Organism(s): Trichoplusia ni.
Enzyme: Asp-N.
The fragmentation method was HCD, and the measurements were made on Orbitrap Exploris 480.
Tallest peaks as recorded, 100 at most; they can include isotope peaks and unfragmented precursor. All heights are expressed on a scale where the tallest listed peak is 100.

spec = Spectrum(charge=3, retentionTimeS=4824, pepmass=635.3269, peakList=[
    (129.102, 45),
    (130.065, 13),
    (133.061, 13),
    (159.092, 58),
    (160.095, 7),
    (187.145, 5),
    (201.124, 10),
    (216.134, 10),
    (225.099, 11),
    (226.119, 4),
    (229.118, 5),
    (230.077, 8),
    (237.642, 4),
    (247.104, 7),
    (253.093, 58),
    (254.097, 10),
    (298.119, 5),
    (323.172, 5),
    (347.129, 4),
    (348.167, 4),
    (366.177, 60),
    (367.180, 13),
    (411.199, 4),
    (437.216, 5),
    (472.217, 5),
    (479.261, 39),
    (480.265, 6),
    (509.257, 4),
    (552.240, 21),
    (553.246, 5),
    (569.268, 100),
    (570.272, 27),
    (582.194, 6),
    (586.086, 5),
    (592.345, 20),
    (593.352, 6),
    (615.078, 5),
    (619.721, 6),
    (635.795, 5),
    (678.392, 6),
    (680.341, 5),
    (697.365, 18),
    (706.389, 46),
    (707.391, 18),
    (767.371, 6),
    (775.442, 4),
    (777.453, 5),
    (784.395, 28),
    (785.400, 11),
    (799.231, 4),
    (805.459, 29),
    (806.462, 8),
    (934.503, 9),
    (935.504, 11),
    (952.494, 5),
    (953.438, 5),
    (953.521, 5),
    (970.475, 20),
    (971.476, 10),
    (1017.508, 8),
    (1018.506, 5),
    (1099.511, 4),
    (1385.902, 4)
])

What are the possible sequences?
DHLILNVEWSKPPQNN (confidence 99%)

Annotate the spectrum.
133.061 y1+, 159.092 imm(W), 160.095 imm(W) isotope, 201.124 int VE-CO, 216.134 int SK, 225.099 a2+, 226.119 int PQ, 229.118 int VE, 230.077 y2-NH3+, 247.104 y2+, 253.093 b2+, 254.097 b2+ isotope, 323.172 int PPQ, 348.167 b3-H2O+, 366.177 b3+, 367.180 b3+ isotope, 437.216 int PPQN, 472.217 y4+, 479.261 b4+, 480.265 b4+ isotope, 552.240 y5-NH3+, 553.246 y5-NH3+ isotope, 569.268 y5+, 570.272 y5+ isotope, 592.345 b5+, 593.352 b5+ isotope, 678.392 a6+, 680.341 y6-NH3+, 697.365 y6+, 706.389 b6+, 707.391 b6+ isotope, 767.371 y7-NH3+, 784.395 y7+, 785.400 y7+ isotope, 805.459 b7+, 806.462 b7+ isotope, 934.503 b8+, 952.494 p++, 970.475 y8+, 971.476 y8+ isotope, 1099.511 y9+